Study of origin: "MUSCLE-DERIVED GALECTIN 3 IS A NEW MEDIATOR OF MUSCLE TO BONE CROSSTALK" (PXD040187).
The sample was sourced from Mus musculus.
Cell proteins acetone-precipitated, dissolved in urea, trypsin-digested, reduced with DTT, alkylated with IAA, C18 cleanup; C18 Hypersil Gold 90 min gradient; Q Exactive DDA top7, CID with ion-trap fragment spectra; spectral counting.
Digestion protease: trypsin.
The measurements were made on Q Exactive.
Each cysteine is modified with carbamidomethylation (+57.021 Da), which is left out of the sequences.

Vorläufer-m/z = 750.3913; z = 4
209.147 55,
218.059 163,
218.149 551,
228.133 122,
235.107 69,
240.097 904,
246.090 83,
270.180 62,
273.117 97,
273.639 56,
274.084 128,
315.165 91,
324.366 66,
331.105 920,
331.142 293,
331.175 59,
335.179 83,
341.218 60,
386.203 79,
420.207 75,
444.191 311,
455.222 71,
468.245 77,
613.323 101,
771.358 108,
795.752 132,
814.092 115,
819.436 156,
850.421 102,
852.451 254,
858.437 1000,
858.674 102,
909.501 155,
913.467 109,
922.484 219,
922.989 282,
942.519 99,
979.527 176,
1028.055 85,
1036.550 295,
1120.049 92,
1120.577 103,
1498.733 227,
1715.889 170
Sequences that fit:
1. [Acetyl]-ACGLVASNLNLKPGECLKVRGEVASDAK (confidence 0.90)
Modifications: acetylation on the N-terminus
Calculated mass: 2997.5376 Da
Precursor error: -0.5 ppm
Bond coverage: 9 of 27
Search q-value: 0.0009
Species: Mus musculus
Precursor neutral mass: 2997.536 Da
Stretches of unproven order: A1-C2, S7-L11, P13-A24, S25-D26, A27-K28
Peak identities:
ion	m/z
int(CG)	218.059
y2	218.149
int(NL)	228.133
a2	246.090
int(GLV)	270.180
int(ASN)	273.117
b2	274.084
y3-H2O	315.165
b3	331.105
int(CGL)	331.142
int(LNL)	341.218
int(ASNL)	386.203
y4	420.207
b4	444.191
y22+++	795.752
y23+++	819.436
y24+++	852.451
y16++	858.437
y17++	922.484
y17++ iso1	922.989